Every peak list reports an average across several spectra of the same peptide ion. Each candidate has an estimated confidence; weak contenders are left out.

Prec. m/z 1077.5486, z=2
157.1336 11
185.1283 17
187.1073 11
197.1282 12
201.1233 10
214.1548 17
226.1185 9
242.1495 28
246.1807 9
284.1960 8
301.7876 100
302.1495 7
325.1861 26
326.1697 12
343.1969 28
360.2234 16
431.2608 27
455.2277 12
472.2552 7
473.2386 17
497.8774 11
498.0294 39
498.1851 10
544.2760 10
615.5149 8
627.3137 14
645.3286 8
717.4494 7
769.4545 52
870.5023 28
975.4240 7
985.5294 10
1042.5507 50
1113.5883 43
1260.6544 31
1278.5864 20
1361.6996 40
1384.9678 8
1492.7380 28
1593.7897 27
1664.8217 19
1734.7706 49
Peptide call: QLTFATMTFAGDTPQLANVK
How sure: 0.99
Explained intensity: 63%
Cleavages seen: 15 of 19
From protein: Uncharacterized ABC transporter permease YbbP (ybbP, P77504)
Residues: 81-100
Residues whose order the peaks leave open: Q1-L2, P14-L16, V19-K20
Marked peaks: y7 = 769.4545, y10 = 1042.5507, y11 = 1113.5883, y13 = 1361.6996, y12 = 1260.6544, b2 = 242.1495, b3 = 343.1969, y14 = 1492.7380, y8 = 870.5023, y4 = 431.2608, y15 = 1593.7897, b3-H2O = 325.1861, y16 = 1664.8217, a2 = 214.1548, b4-NH3 = 473.2386, internal LA = 185.1283, y3 = 360.2234, b3-NH3 = 326.1697, internal LA-CO = 157.1336, y9 = 985.5294, b5-NH3 = 544.2760, internal PQ = 226.1185, y2 = 246.1807, b6-NH3 = 645.3286, b4-H2O = 472.2552

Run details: The sample analysed here came from Escherichia coli. Which fragmentation method? HCD.